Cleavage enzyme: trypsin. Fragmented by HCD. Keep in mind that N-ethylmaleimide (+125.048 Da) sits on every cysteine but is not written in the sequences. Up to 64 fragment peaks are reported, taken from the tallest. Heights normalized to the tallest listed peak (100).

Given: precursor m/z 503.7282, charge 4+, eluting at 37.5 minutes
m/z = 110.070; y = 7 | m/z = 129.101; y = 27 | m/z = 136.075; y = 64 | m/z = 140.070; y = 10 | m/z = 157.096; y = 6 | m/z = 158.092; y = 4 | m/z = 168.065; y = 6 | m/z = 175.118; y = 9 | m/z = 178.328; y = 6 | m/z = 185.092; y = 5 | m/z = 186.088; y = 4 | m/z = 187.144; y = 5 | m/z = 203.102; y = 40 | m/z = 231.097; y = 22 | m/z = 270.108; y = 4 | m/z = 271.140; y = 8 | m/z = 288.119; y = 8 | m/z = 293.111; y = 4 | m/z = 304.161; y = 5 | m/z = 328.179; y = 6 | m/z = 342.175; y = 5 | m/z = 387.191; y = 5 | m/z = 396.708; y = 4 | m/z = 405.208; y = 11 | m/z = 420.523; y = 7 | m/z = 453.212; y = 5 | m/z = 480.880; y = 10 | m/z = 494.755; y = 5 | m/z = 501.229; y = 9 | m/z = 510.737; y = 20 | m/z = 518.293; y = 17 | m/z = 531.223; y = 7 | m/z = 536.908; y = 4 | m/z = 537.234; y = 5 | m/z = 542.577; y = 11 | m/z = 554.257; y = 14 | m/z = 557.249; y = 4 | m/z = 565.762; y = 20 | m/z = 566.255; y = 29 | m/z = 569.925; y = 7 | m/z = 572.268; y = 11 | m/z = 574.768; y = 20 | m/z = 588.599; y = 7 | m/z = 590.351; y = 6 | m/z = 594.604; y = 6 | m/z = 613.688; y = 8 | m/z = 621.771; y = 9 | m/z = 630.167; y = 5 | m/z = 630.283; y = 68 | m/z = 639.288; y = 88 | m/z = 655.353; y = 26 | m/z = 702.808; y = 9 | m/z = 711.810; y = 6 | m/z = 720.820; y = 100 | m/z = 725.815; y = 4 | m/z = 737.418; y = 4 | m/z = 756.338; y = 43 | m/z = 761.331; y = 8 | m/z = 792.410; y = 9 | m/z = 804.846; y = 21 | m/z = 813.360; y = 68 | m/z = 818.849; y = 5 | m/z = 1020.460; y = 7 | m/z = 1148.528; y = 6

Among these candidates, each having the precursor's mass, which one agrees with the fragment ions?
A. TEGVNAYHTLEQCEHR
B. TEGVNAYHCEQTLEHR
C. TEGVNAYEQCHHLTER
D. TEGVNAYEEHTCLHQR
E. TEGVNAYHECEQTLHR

Option C, TEGVNAYEQCHHLTER.

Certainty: 0.99
Peak assignments:
720.820	y10 2+
639.288	y9 2+
630.283	y9-H2O 2+
813.360	y12 2+
136.075	imm. Y
756.338	y11 2+
203.102	a2
566.255	y8-NH3 2+
129.101	int. GV-CO
655.353	y5
231.097	b2
804.846	y12-NH3 2+
574.768	y8 2+
565.762	y8-H2O 2+
510.737	y7 2+
518.293	y4
554.257	b6-H2O
572.268	b6
405.208	y3
542.577	y12 3+
480.880	y10 3+
501.229	b5
175.118	y1
792.410	y6
271.140	int. GVN
288.119	b3
1020.460	y7
110.070	imm. H
594.604	y14 3+
1148.528	y8
157.096	int. GV
328.179	y5 2+
711.810	y10-H2O 2+
342.175	int. GVNA
387.191	b4
304.161	y2
293.111	int. YE
396.708	y6 2+
270.108	b3-H2O
186.088	int. NA
158.092	y1-NH3